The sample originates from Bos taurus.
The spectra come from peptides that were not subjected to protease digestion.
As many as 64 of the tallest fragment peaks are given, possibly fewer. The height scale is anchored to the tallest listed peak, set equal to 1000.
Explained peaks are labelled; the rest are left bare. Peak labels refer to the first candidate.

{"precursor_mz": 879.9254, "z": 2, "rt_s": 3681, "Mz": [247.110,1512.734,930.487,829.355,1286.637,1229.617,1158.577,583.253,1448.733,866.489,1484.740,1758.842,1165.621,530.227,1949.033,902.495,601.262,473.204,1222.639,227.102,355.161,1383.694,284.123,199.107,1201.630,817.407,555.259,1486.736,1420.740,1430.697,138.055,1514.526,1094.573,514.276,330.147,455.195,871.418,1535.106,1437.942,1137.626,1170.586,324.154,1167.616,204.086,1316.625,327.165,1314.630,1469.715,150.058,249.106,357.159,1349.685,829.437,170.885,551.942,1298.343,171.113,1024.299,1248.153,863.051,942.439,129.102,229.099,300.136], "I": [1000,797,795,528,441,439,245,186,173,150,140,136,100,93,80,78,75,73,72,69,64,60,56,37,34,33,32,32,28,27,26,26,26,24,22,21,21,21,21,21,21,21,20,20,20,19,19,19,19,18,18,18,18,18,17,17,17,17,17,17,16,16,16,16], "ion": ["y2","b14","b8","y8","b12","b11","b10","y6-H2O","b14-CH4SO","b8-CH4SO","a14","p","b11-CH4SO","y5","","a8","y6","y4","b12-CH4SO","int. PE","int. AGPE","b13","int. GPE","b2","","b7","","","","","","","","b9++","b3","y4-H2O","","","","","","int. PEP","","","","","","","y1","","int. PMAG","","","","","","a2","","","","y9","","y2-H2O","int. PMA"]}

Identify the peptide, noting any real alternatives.
TPMLM[Oxidation]RALPMAGPEPM
Certainty: firm
Next best: none in contention

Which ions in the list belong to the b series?
b2, b3, b7, b8, b9, b10, b11, b12, b13 and b14.

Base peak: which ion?
m/z 247.110 = y2; the last 2 residues (PM), charge 1+.